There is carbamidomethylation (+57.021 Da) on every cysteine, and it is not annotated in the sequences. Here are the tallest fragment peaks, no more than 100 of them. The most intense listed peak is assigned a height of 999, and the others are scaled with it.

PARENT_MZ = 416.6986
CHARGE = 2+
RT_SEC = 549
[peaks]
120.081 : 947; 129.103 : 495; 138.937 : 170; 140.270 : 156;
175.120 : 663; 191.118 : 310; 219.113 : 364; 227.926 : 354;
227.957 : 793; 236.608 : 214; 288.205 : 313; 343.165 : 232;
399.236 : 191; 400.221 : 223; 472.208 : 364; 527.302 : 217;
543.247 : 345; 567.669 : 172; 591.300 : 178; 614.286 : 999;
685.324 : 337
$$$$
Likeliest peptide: FAAAHCR
Conf.: 0.99
Runners-up: n/a
Mods: only the fixed ones
Elemental formula: C35H53N13O9S
Calculated monoisotopic mass: 831.3810 Da
Explained intensity: 57%
Bonds covered: 5 of 6
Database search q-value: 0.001
Neutral mass: 831.383 Da
Stretches of unproven order: H5-C6
Annotated peaks:
175.120	y1
472.208	y3
543.247	y4
614.286	y5
685.324	y6
343.165	y6++
219.113	b2
191.118	a2
120.081	imm(F)

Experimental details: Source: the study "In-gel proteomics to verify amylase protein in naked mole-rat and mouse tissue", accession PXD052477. The study's record names Mus musculus and Heterocephalus glaber. Sample details: extract: in-gel tryptic digest. The proteins had been digested by trypsin. The mass spectrometer used was Orbitrap Exploris 480, with HCD as the fragmentation method.